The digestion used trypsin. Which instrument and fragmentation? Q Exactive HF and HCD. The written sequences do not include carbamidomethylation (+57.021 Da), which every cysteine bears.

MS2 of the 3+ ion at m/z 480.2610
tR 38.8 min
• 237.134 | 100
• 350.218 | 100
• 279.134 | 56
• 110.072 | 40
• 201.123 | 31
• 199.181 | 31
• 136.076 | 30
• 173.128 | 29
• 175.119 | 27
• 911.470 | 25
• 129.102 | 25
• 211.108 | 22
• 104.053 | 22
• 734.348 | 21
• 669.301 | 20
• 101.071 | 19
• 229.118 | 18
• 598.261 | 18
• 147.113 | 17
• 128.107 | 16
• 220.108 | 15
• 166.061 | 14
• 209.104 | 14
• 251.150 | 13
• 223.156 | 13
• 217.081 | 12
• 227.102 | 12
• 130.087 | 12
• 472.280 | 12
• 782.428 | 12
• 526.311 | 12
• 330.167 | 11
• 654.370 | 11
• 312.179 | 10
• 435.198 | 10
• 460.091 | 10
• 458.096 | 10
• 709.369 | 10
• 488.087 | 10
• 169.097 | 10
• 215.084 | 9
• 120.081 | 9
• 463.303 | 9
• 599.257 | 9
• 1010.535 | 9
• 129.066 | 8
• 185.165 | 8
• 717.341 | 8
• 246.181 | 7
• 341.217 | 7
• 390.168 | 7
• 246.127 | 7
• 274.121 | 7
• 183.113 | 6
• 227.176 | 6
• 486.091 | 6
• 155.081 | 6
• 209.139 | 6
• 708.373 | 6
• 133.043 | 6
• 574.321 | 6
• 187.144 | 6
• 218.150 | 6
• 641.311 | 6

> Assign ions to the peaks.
{"101.071": "Imm-Q", "110.072": "Imm-H", "173.128": "a2", "175.119": "y1", "183.113": "b2-H2O", "201.123": "b2", "312.179": "y2", "526.311": "y4", "654.370": "y5", "782.428": "y6", "911.470": "y7", "1010.535": "y8"}

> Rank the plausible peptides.
VTDLVEQQTLHR
P(correct): 0.99

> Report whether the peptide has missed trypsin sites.
No missed cleavages.

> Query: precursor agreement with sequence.
The calculated m/z is 480.2598, so the error is +2.5 ppm.